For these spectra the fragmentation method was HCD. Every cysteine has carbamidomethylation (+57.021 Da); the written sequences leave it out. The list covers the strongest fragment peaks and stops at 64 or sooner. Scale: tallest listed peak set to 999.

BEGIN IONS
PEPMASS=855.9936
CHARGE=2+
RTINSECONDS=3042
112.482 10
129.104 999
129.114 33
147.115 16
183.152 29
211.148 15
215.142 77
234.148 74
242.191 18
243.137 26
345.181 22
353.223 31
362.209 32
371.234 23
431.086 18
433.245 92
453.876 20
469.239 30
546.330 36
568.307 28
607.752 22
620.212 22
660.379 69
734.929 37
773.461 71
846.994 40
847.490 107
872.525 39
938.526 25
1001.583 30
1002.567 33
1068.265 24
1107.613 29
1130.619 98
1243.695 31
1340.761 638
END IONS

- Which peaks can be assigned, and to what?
  129.104 y1-H2O
147.115 y1
183.152 int(PL-CO)
211.148 int(PL)
215.142 a2
234.148 y2
242.191 int(LK)
243.137 b2
345.181 y3-NH3
353.223 b3-H2O
362.209 y3
371.234 b3
433.245 y4
546.330 y5
568.307 int(PLEEV)
660.379 y6
734.929 y13^2
773.461 y7
846.994 parent-H2O^2
847.490 parent-NH3^2
872.525 y8
938.526 b8
1001.583 y9
1130.619 y10
1243.695 y11
1340.761 y12

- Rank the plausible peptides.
  1. ELKPLEEVLNLAQSK (prob. 0.99)

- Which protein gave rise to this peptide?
  Interleukin-2 (IL2, P60568), residues 82 to 96.

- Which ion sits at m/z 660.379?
  m/z 660.379, ion y6, the last 6 residues (NLAQSK), charge 1+.

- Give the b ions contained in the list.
  b2, b3 and b8.

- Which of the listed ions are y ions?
  y1, y2, y3, y4, y5, y6, y7, y8, y9, y10, y11, y12 and y13.